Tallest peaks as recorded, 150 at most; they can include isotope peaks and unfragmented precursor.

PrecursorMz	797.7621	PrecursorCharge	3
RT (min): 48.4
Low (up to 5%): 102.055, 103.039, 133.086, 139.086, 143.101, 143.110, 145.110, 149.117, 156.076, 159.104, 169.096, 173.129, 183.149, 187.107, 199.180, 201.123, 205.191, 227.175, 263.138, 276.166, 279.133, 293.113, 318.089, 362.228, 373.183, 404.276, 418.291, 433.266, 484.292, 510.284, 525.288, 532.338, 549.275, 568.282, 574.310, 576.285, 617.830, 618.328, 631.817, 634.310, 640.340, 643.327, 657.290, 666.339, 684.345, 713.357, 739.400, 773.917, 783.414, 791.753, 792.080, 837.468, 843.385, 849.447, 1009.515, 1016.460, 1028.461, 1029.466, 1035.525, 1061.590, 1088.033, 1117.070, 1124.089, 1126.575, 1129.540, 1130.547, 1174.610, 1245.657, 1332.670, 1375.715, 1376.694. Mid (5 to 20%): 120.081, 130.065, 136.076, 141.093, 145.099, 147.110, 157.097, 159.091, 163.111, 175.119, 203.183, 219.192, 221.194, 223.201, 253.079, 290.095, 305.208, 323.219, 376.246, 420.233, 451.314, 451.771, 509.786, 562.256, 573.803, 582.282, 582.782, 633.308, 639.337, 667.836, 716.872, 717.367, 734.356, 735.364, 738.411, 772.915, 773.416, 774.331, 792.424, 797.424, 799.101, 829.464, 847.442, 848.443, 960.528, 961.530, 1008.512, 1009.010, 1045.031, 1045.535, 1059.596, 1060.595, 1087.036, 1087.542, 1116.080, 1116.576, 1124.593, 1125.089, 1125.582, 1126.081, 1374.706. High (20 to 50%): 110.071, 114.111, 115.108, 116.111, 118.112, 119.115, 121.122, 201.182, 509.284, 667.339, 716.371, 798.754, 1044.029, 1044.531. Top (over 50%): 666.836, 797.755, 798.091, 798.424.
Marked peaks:
E immonium	102.055
tag reporter	114.111
tag reporter	115.108
tag reporter	116.111
tag reporter	118.112
tag reporter	119.115
tag reporter	121.122
W immonium	159.091
y1	175.119
y2	276.166
y3-NH3	373.183
b1	376.246
b2	433.266
b6++	451.771
b7++	509.284
b7++ isotope	509.786
b7++ 2nd isotope	510.284
b3	532.338
b8++	573.803
b8++ isotope	574.310
y4	576.285
y5	633.308
y5 isotope	634.310
b10++	666.836
b10++ isotope	667.339
b10++ 2nd isotope	667.836
b11++	716.371
b11++ isotope	716.872
b11++ 2nd isotope	717.367
y6	734.356
y6 isotope	735.364
b12++	772.915
b12++ isotope	773.416
b12++ 2nd isotope	773.917
precursor-H2O+++	791.753
precursor+++	797.755
precursor+++ isotope	798.091
precursor+++ 2nd isotope	798.424
precursor+++ 3rd isotope	798.754
b13++	829.464
y7	847.442
y7 isotope	848.443
y7 2nd isotope	849.447
y8	960.528
y8 isotope	961.530
y18++	1008.512
y18++ isotope	1009.010
y18++ 2nd isotope	1009.515
y9	1059.596
y9 isotope	1060.595
y9 2nd isotope	1061.590
y10	1174.610
y11	1245.657
b10	1332.670
y12	1374.706
y12 isotope	1375.715
Peptide call: [iTRAQ8plex]-AGVVRDDEADVLLTGWNTR
Estimated probability: 0.99
Theoretical neutral mass: 2390.2497 Da
Bonds covered: 15 of 18
Measured neutral mass: 2390.264 Da
Residues whose order the peaks leave open: V4-D6, W16-N17

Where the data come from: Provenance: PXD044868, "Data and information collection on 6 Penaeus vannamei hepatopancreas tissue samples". This sample is of Penaeus vannamei origin. The sample: material: hepatopancreas; treatment: white spot syndrome virus infection; time: 12 h post infection. Cleaved with trypsin. The instrument in this experiment was Q Exactive HF.